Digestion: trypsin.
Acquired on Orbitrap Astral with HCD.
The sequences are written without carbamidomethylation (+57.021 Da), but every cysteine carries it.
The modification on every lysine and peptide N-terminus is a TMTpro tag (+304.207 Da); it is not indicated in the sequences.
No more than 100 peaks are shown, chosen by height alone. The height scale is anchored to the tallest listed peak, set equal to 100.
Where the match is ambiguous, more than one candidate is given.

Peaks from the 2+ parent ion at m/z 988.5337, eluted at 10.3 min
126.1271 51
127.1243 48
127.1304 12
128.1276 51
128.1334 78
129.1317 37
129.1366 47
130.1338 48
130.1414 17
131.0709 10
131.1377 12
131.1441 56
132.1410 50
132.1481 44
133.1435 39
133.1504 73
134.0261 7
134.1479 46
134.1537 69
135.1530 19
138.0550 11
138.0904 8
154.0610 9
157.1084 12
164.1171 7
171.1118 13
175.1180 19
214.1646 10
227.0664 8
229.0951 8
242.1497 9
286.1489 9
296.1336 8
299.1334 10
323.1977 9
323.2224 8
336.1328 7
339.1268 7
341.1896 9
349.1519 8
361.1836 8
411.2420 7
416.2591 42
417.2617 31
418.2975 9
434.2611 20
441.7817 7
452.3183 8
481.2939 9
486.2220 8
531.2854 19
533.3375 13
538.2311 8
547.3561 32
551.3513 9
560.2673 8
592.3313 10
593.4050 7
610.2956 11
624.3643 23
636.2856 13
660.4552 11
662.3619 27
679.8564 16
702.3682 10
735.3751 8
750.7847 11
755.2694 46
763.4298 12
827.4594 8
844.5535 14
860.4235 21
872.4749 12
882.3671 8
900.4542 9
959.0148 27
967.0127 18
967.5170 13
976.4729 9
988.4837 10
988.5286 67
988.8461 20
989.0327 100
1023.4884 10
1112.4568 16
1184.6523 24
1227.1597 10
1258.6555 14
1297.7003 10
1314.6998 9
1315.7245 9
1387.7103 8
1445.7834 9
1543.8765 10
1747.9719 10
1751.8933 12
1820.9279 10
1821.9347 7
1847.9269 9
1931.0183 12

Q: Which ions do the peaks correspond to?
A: 989.0327 parent²⁺ isotope | 128.1334 reporter | 133.1504 reporter | 134.1537 reporter | 988.5286 parent²⁺ | 131.1441 reporter | 128.1276 reporter | 126.1271 reporter | 132.1410 reporter | 127.1243 reporter | 130.1338 reporter | 129.1366 reporter | 134.1479 reporter | 132.1481 reporter | 416.2591 y(3) | 133.1435 reporter | 129.1317 reporter | 662.3619 b(3) | 434.2611 b(1) | 531.2854 y(4) | 135.1530 reporter | 175.1180 y(1) | 130.1414 reporter | 131.1377 reporter | 157.1084 y(1)-H2O | 763.4298 b(4) | 872.4749 y(7) | 127.1304 reporter | 1297.7003 y(11)-NH3 | 1445.7834 b(10) | 1314.6998 y(11) | 286.1489 y(2)-NH3

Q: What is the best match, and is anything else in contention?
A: ELDTLNNEIVDLQR (99%)